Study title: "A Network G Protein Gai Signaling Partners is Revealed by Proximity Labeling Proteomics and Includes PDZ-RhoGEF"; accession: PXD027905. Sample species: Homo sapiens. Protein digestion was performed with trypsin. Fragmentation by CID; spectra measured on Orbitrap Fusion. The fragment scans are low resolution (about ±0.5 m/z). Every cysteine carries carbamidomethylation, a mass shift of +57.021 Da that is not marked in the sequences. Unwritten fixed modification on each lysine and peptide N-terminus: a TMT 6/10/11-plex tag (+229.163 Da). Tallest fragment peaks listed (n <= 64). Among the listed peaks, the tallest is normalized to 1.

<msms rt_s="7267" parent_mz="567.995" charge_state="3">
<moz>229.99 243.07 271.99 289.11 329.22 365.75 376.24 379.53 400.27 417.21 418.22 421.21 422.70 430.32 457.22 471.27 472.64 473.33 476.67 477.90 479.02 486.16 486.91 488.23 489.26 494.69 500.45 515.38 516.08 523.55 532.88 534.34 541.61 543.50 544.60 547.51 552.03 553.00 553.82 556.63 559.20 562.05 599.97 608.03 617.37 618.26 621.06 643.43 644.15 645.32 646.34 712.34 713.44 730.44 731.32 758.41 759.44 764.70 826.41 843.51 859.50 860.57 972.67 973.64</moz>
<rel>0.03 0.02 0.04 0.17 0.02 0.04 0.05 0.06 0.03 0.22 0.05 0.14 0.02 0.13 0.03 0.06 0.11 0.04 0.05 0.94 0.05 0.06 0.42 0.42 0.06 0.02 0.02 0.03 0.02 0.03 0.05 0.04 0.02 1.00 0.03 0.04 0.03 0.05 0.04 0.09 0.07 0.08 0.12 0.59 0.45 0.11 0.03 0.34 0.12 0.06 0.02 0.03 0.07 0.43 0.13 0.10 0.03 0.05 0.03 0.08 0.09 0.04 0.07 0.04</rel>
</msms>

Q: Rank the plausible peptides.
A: LSSQITLLEAQNR
P(correct): 0.99

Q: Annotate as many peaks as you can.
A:
y2	289.11
y6++	365.75
y3	417.21
y3 13C	418.22
b6-H2O++	421.21
b2	430.32
y4-NH3	471.27
y8++	472.64
b7-H2O++	477.90
b7++	486.91
y4	488.23
b8++	543.50
parent-H2O+++	562.05
b9++	608.03
y5	617.37
y5 13C	618.26
b10++	643.43
y6	730.44
y6 13C	731.32
b5	758.41
b5 13C	759.44
y7	843.51
b6	859.50
b6 13C	860.57
b7	972.67
b7 13C	973.64

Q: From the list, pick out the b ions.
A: b2, b5, b6, b7, b8, b9 and b10.

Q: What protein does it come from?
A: Golgin subfamily B member 1 (GOLGB1, Q14789), residues 504 to 516.